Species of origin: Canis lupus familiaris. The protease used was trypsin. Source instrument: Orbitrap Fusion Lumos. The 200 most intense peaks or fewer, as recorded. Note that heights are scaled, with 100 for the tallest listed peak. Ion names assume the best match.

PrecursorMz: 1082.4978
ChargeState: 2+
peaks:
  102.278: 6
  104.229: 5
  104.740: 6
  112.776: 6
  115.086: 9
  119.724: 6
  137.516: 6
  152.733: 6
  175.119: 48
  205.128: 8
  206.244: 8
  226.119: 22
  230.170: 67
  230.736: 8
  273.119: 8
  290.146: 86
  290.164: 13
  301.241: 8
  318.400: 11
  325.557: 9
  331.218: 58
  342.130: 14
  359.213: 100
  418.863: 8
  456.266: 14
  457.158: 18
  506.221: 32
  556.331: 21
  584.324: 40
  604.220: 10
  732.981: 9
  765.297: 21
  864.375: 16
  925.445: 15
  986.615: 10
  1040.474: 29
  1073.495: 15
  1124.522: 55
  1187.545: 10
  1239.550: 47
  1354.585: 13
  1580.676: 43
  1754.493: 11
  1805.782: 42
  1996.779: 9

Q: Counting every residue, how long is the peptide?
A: Residue count: 17.

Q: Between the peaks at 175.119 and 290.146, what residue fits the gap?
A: The gap comes to 115.027. The residue that fits is aspartate (D), residue mass 115.027.

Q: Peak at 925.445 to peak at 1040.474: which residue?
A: The residue mass of aspartate (D) is 115.027, which matches the gap of 115.029.

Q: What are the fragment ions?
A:
ion	m/z
y(1)	175.119
y(2)	290.146
y(4)	506.221
y(7)	765.297
y(8)	864.375
y(10)	1124.522
y(11)	1239.550
y(12)	1354.585
y(14)	1580.676
y(16)	1805.782
b(1)	359.213
b(2)	456.266
b(3)	584.324
b(6)	925.445
b(7)	1040.474
b(8)	1187.545
y(2)-NH3	273.119
y(5)-NH3	604.220
a(1)	331.218
a(3)	556.331
prec-H2O++	1073.495
int. PQ	226.119
int. PED	342.130
int. PEDD	457.158
whole tag	230.170

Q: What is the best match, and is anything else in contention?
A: [+229.1629]-EPQPEDDFLVGSDTDDR (confidence 0.99)